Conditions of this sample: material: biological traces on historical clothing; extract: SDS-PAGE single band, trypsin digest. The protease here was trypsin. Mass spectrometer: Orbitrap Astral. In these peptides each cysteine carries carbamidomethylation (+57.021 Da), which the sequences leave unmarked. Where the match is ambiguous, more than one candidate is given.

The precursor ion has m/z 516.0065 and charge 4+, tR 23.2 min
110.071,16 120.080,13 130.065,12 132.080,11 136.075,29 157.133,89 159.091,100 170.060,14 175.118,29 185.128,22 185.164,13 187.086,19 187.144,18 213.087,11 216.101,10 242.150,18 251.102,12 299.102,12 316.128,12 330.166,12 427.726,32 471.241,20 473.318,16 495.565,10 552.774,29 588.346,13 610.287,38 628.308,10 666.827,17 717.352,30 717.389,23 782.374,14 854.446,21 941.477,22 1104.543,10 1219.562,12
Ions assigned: 175.118 y1 +R; 473.318 y4 +VAK; 588.346 y5 +D; 717.389 y6 +E; 854.446 y7 +H; 427.726 y7(2+); 941.477 y8 +S; 471.241 y8(2+); 1104.543 y9 +Y; 552.774 y9(2+); 1219.562 y10 +D; 610.287 y10(2+); 666.827 y11(2+) +I; 717.352 y12(2+) +T; 185.128 b2 +AL; 242.150 b3 +G; 628.308 b6 +AWE; 157.133 a2; 251.102 internal YS; 316.128 internal WE; 330.166 internal TID; 110.071 immonium H; 136.075 immonium Y; 159.091 immonium W
Leading candidate: ALGAWETIDYSHEDVAKR
Match confidence: near certain
Modified residues: none | Mass error: +0.3 ppm | Order not fixed by the main ion series: A1-L2, A4-E6, V15-K17